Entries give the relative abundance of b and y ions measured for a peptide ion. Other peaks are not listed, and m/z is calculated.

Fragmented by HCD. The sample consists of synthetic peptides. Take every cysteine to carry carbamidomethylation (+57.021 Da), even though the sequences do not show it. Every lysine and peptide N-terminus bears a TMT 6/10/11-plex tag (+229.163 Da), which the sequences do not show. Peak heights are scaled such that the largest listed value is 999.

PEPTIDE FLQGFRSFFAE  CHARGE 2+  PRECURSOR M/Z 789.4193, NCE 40
148.060 230 y1
219.098 230 y2
366.166 50 y3
377.239 999 b1
489.790 220 b6^2+
490.323 519 b2
533.306 70 b7^2+
606.840 100 b8^2+
618.381 629 b3
675.403 480 b4
680.374 120 b9^2+
715.893 60 b10^2+
756.367 100 y6
822.471 320 b5
903.436 60 y7
960.457 190 y8
1088.516 140 y9
1201.600 190 y10

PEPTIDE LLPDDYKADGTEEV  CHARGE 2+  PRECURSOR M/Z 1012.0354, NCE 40
343.254 999 b1
456.338 440 b2
652.387 40 b7^2+
668.418 110 b4
687.905 10 b8^2+
745.419 120 b9^2+
773.930 20 b10^2+
783.445 210 b5
888.975 20 b12^2+
946.508 30 b6
953.496 10 b13^2+
1077.562 50 y8
1240.626 70 y9
1355.653 30 y10
1567.733 60 y12
1680.817 10 y13

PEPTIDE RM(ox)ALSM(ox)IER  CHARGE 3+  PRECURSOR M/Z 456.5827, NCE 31
175.119 999 y1
193.639 166 b1^2+
417.246 333 y3
476.251 166 b6^2+
533.307 666 b2
597.315 166 b8^2+
651.313 333 y5

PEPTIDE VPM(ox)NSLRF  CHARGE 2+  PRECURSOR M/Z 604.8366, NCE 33
166.086 20 y1
322.187 20 y2
329.239 999 b1
435.271 30 y3
440.721 60 y7^2+
522.303 130 y4
636.346 40 y5
687.370 10 b4
774.402 40 b5
880.435 270 y7
887.486 20 b6

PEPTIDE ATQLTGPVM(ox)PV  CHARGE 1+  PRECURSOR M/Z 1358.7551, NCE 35
215.139 110 y2
301.207 250 b1
362.174 80 y3
402.255 290 b2
530.314 999 b3
558.296 20 y5
643.398 689 b4
744.445 529 b5
801.467 549 b6
898.520 120 b7
997.588 330 b8
1144.623 30 b9

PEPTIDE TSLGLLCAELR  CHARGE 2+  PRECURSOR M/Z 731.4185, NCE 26
175.119 599 y1
288.203 999 y2
331.218 330 b1
417.246 40 y3
418.250 210 b2
488.283 80 y4
531.334 190 b3
588.355 170 b4
648.313 80 y5
701.440 370 b5

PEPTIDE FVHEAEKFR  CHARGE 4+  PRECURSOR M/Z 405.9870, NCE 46
175.119 200 y1
307.187 40 b3^2+
322.187 50 y2
340.226 20 y3^2+
371.708 20 b4^2+
377.239 999 b1
440.266 50 y5^2+
476.307 390 b2
504.787 30 y6^2+
613.366 20 b3
650.377 10 b7^2+

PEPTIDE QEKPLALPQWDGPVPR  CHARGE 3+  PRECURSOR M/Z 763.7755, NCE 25
175.119 40 y1
272.172 40 y2
358.229 30 b1
422.768 150 b3^2+
487.271 40 b2
525.314 839 y5
526.270 70 y9^2+
527.837 90 b5^2+
563.355 240 b6^2+
582.812 30 y10^2+
619.897 769 b7^2+
640.341 40 y6
723.399 40 y13^2+
825.493 60 b10^2+
826.421 50 y7
844.529 40 b3
883.006 999 b11^2+
902.028 70 y14^2+
911.517 60 b12^2+
966.549 50 y15^2+
1009.577 50 b14^2+
1051.532 350 y9
1164.616 50 y10
1235.653 40 y11
1238.787 110 b7
1445.790 50 y13